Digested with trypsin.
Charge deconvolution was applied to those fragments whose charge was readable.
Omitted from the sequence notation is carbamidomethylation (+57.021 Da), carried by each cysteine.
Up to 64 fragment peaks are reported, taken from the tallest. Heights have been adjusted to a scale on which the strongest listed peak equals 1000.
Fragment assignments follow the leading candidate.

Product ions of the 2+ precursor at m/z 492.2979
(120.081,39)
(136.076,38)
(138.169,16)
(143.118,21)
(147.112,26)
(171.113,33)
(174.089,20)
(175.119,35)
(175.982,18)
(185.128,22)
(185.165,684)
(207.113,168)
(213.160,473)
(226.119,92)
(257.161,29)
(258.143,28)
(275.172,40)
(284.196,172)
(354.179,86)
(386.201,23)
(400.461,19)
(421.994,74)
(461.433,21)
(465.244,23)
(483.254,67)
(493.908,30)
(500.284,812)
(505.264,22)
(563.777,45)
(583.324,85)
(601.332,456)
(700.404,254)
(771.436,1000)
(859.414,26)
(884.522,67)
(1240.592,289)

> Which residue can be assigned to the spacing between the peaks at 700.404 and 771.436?
The separation is 71.032, consistent with alanine (A) at residue mass 71.037.

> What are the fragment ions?
147.112 → y1
275.172 → y2
500.284 → y4
601.332 → y5
700.404 → y6
771.436 → y7
884.522 → y8
213.160 → b2
284.196 → b3
257.161 → y2-H2O
258.143 → y2-NH3
386.201 → y3-NH3
483.254 → y4-NH3
583.324 → y5-H2O
185.165 → a2
143.118 → int. AV-CO
171.113 → int. AV
185.128 → int. LA
226.119 → int. PQ
354.179 → int. PQQ

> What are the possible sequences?
VLAVTPQQK
Match probability: 99%